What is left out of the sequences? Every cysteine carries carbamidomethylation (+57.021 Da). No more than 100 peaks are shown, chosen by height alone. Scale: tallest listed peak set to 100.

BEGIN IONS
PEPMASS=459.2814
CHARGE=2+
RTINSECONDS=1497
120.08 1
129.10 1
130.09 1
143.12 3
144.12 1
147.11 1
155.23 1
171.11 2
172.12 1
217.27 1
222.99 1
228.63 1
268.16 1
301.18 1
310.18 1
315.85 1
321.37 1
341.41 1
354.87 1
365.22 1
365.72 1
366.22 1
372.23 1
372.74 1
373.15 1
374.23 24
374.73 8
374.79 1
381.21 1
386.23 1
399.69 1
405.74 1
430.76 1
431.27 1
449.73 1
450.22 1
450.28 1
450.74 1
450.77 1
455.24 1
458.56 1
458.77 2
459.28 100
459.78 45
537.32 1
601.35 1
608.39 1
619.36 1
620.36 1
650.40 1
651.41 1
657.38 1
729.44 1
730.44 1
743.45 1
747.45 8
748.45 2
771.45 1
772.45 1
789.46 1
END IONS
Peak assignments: 147.11 = y1, 310.18 = y2, 381.21 = y3, 650.40 = y5, 747.45 = y6, 374.23 = y6(2+), 171.11 = b2, 268.16 = b3, 608.39 = b6, 771.45 = b7, 386.23 = b7(2+), 129.10 = y1-H2O, 130.09 = y1-NH3, 365.72 = y6-NH3(2+), 143.12 = a2, 743.45 = a7, 450.28 = p-H2O(2+), 450.77 = p-NH3(2+), 459.28 = p(2+), 144.12 = a2+i, 172.12 = b2+i, 366.22 = y6-NH3(2+)+i, 374.73 = y6(2+)+i, 459.78 = p(2+)+i, 651.41 = y5+i, 748.45 = y6+i, 772.45 = b7+i
Matches: {"GLPLRAYK": "90%"}
Chemical formula: C43H72N12O10 | Calculated monoisotopic mass: 916.5494 Da | Precursor mass error: -1.3 ppm | Bond coverage: 5 of 7 | Neutral mass: 916.548 Da | Residues the ladder does not order: G1-L2, L4-R5

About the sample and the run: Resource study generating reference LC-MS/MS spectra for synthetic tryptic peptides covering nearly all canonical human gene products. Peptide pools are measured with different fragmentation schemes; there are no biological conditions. Sample conditions: run type: standard. Precursor fragmentation: HCD. The peptides are synthetic standards.